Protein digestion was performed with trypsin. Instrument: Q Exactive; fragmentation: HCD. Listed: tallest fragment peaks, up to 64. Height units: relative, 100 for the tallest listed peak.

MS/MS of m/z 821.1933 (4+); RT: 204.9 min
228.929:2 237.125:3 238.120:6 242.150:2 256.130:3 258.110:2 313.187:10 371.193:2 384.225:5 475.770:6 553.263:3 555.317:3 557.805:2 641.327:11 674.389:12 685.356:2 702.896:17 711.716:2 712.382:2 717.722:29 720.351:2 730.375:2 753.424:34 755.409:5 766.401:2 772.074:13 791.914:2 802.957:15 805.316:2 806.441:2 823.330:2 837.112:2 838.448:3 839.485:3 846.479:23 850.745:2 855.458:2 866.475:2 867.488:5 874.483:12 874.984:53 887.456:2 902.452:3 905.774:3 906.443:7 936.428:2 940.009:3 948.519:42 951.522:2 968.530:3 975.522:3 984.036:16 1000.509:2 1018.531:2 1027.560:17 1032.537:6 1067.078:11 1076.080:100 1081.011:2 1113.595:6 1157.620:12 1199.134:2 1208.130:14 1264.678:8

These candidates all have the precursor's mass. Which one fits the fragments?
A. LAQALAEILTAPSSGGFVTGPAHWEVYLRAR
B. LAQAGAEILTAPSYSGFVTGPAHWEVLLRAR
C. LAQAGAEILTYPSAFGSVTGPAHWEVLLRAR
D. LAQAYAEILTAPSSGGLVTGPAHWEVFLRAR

Answer C: LAQAGAEILTYPSAFGSVTGPAHWEVLLRAR. Counting the matched b and y ions gives 2 for A, 14 for B, 19 for C and 2 for D.

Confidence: confident, 99%
Fragment assignments: 1076.080 is y_20++ | 874.984 is y_16++ | 948.519 is y_17++ | 753.424 is y_13++ | 717.722 is y_20+++ | 846.479 is y_15++ | 702.896 is y_12++ | 1027.560 is y_19++ | 984.036 is y_18++ | 802.957 is y_14++ | 1208.130 is y_22++ | 772.074 is y_21+++ | 674.389 is y_11++ | 1157.620 is y_21++ | 641.327 is b_7+ | 1067.078 is y_20-H2O++ | 313.187 is b_3+ | 1264.678 is y_23++ | 238.120 is internal PSA-H2O | 1113.595 is b_11-H2O+ | 384.225 is b_4+ | 867.488 is b_9+ | 256.130 is internal PSA | 940.009 is y_17-NH3++ | 975.522 is y_18-NH3++ | 951.522 is b_10-NH3+ | 866.475 is y_16-NH3++ | 720.351 is internal PAHWEV | 371.193 is internal GAEI | 258.110 is internal GAE | 1199.134 is y_22-H2O++